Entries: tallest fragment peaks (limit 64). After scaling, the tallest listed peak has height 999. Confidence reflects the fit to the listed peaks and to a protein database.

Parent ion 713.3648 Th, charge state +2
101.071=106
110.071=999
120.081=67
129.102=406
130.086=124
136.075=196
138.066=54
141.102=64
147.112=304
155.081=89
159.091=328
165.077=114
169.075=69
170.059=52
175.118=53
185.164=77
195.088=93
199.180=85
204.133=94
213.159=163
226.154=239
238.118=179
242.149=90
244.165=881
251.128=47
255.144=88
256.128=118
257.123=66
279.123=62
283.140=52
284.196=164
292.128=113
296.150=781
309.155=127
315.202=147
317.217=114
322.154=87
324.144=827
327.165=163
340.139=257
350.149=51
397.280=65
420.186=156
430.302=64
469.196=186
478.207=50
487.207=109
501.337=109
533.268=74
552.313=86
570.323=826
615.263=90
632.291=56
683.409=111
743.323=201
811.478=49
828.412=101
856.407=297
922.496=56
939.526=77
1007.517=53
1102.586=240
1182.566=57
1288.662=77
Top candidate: HWYQQLPGTAPK - near certain
Modifications: none; Theoretical neutral mass: 1424.7201 Da; Intensity explained: 80%; Cleavages seen: 9 of 11; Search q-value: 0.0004; Specificity: one end was not made by the enzyme
Peak assignments: imm. Q = 101.071, imm. H = 110.071, y1-H2O = 129.102, y1-NH3 = 130.086, imm. Y = 136.075, y1 = 147.112, int(PG) = 155.081, imm. W = 159.091, y2-H2O = 226.154, int(PGT-H2O) = 238.118, int(QL) = 242.149, y2 = 244.165, int(PGT) = 256.128, int(QQ) = 257.123, int(YQ) = 292.128, a2 = 296.150, y3 = 315.202, int(WY-CO) = 322.154, b2 = 324.144, int(PGTA) = 327.165, int(WY) = 350.149, int(YQQ) = 420.186, b3-H2O = 469.196, int(WYQ) = 478.207, b3 = 487.207, int(YQQL) = 533.268, y6-H2O = 552.313, y6 = 570.323, b4 = 615.263, y7 = 683.409, b5 = 743.323, a6 = 828.412, b6 = 856.407, y9-NH3 = 922.496, y9 = 939.526, y10 = 1102.586, b10 = 1182.566, y11 = 1288.662

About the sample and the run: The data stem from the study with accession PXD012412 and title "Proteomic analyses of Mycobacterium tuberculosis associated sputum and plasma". The study covers Mycobacterium tuberculosis and Homo sapiens. Digest: trypsin. Recorded with HCD fragmentation (instrument: Q Exactive).